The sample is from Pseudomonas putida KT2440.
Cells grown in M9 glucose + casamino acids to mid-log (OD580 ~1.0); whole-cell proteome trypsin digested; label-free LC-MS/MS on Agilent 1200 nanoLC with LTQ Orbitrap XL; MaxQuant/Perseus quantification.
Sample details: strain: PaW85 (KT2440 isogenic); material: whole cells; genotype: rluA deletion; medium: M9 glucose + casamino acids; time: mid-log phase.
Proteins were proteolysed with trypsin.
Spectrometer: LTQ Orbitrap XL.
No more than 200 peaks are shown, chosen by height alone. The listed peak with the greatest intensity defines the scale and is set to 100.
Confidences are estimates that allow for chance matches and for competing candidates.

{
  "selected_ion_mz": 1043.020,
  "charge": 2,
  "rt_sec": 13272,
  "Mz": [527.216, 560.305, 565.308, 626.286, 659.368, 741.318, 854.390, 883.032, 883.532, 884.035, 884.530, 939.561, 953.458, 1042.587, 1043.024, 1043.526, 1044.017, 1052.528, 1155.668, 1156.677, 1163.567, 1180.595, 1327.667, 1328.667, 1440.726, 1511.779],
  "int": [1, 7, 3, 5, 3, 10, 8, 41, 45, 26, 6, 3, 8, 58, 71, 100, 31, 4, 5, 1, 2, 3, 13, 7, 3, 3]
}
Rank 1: AATSNEALFQVVLDVQNEH (confidence 90%)
Modifications: none; Elemental formula: C90H141N25O32; Calculated mass: 2084.0174 Da; Cleavages seen: 10 of 18; Taxon: Pseudomonas putida; Measured neutral mass: 2084.025 Da; Order not shown by the fragments: A1-E6, Q16-H19
Labelled peaks: 527.216 [y4], 626.286 [y5], 741.318 [y6], 854.390 [y7], 953.458 [y8], 1052.528 [y9], 1163.567 [y10-NH3], 1180.595 [y10], 1327.667 [y11], 1328.667 [y11 isotope], 1440.726 [y12], 1511.779 [y13]